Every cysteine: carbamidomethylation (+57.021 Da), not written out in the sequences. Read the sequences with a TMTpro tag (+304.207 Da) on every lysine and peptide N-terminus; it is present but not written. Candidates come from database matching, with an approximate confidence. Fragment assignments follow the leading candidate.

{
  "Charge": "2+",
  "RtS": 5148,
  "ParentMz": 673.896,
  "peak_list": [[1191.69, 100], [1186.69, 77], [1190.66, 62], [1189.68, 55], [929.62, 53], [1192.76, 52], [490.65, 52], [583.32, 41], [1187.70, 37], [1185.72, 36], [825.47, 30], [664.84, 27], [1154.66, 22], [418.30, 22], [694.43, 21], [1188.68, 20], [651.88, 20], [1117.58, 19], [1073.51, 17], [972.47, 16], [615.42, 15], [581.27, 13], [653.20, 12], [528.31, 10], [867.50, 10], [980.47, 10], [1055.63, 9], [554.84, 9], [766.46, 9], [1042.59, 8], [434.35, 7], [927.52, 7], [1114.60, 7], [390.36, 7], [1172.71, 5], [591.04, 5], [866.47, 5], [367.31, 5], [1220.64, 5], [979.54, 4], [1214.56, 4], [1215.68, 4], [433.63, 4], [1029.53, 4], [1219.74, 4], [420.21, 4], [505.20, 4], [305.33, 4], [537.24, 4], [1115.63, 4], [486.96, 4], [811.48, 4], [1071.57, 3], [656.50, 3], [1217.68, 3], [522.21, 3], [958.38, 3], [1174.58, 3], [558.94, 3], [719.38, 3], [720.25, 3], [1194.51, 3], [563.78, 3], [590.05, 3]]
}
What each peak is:
522.21 → y4
653.20 → y5
766.46 → y6
929.62 → y7
418.30 → b1
581.27 → b2
694.43 → b3
825.47 → b4
972.47 → b5
1073.51 → b6
1172.71 → b7
505.20 → y4-NH3
1055.63 → b6-H2O
1154.66 → b7-H2O
390.36 → a1
664.84 → precursor-H2O^2
Best hit: LYLMFTVR (0.99)
Calculated monoisotopic mass: 1345.7753 Da
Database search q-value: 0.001
Source protein: Peroxisomal coenzyme A diphosphatase NUDT7 (Nudt7, Q99P30)
Location: 53-60
Neutral mass: 1345.777 Da
Order not shown by the fragments: none

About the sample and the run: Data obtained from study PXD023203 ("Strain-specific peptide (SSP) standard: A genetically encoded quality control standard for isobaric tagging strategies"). Source organism: Mus musculus. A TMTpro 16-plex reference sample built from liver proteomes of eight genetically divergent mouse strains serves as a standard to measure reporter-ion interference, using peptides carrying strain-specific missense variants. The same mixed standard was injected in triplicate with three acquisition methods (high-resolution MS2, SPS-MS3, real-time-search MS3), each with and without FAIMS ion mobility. Conditions of this sample: material: liver; mixed channels: liver from 8 mouse strains (129S1/SvImJ, A/J, C57BL/6J, CAST/EiJ, NOD/ShiLtJ, NZO/HlLtJ, PWK/PhJ, WSB/EiJ). Enzyme used for proteolysis: trypsin. Instrument and fragmentation method: Orbitrap Eclipse, CID. Fragments were measured at unit resolution, so match them within 0.5 m/z.